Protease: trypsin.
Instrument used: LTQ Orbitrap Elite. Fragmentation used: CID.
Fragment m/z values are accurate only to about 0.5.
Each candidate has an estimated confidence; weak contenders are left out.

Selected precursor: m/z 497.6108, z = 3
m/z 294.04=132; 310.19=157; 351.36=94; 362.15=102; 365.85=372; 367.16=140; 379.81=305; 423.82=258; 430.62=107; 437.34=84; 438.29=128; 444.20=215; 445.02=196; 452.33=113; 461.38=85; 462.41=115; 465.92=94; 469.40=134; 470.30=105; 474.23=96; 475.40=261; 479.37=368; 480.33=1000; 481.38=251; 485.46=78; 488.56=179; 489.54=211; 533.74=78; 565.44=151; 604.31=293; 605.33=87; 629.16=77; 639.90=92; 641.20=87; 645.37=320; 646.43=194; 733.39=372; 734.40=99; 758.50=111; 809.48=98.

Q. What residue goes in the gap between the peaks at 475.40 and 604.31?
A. A residue mass of 129.04, that of glutamate (E), matches the observed gap of 128.91.

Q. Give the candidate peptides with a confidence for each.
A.
1. LRFDILEEIQSK: 99%

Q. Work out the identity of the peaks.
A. 362.15 -> y3 | 367.16 -> y6^2+ | 379.81 -> b6^2+ | 423.82 -> y7^2+ | 444.20 -> b7^2+ | 475.40 -> y4 | 480.33 -> y8^2+ | 565.44 -> b9^2+ | 604.31 -> y5 | 605.33 -> y5 13C | 629.16 -> b10^2+ | 645.37 -> b5 | 733.39 -> y6 | 734.40 -> y6 13C | 758.50 -> b6

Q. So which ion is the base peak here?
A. Identity of m/z 480.33: y8^2+ - the last 8 residues (ILEEIQSK), charge 2+.

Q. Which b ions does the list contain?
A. b5, b6, b7, b9 and b10.

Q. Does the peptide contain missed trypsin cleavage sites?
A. missed=1; after R2.

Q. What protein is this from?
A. Fructose-1,6-bisphosphate aldolase (fba, A0A031WAY2), residues 189 to 200.